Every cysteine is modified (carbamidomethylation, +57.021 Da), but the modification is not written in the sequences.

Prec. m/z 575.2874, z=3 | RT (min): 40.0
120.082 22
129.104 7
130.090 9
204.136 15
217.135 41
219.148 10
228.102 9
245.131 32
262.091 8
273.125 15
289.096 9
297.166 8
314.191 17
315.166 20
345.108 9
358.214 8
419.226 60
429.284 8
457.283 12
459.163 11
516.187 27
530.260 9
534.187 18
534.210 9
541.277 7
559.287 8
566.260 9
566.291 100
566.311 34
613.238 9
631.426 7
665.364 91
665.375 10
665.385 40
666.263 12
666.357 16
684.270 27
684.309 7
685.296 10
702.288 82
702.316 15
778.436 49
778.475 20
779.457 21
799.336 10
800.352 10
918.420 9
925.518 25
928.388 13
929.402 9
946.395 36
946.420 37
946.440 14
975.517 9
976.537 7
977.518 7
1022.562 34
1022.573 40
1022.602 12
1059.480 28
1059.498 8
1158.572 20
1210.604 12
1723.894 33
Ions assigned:
566.291	y5
665.364	y6
702.288	b8
419.226	y4
778.436	y7
217.135	internal PF-CO
946.420	b10
1022.562	y9
245.131	internal PF
516.187	b6-H2O
684.270	b8-H2O
925.518	y8
120.082	immonium F
1158.572	b12
315.166	y3-NH3
534.187	b6
204.136	y2
928.388	b10-H2O
457.283	internal PFLV
459.163	b5-H2O
799.336	b9
918.420	a10
228.102	b3-H2O
613.238	b7-H2O
289.096	internal CAG
358.214	internal PFL
1059.498	b11
129.104	y1-H2O
Proposed sequence: SGTCAGPAPFLVFSQGK (99%)
PTMs: only the fixed ones | Chemical formula: C77H118N20O23S | Monoisotopic mass: 1722.8399 Da | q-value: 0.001 | Taxon: Mus musculus | Stretches of unproven order: S1-G6, P7-A8, S14-Q15, G16-K17

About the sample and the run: Species: Mus musculus. Proteolysis: trypsin. What were the spectra measured on? TripleTOF 5600.